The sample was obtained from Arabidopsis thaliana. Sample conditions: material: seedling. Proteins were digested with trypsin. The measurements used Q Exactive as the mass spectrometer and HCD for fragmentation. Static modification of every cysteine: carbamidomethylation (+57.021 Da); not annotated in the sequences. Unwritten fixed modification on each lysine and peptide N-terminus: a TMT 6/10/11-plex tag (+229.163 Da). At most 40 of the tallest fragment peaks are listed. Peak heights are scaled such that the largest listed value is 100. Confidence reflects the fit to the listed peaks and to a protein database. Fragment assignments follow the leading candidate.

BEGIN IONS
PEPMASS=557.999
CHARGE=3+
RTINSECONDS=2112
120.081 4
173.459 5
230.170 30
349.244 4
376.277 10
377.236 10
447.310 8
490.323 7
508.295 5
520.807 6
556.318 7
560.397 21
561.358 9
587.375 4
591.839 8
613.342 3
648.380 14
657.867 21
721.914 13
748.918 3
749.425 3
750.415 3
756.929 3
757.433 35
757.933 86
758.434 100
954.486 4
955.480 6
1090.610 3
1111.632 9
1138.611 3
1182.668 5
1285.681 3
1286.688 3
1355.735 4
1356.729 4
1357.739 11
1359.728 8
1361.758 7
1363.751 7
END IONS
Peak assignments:
376.277  y1+ +K
447.310  y2+ +A
560.397  y3+ +L
1111.632  y8+
556.318  y8++
1182.668  y9+ +A
591.839  y9++
648.380  y10++ +I
377.236  b1+ +F
490.323  b2+ +I
561.358  b3+ +A
349.244  a1+
120.081  imm. F
230.170  intact tag
Proposed peptide: FIAPVFADLAK + a sodium ion in place of a proton (+21.982 Da) (site open) (0.90)
Protein: Thioredoxin H3 (TRX3, Q42403) | Position in protein: 44-54 | Measured neutral mass: 1670.975 Da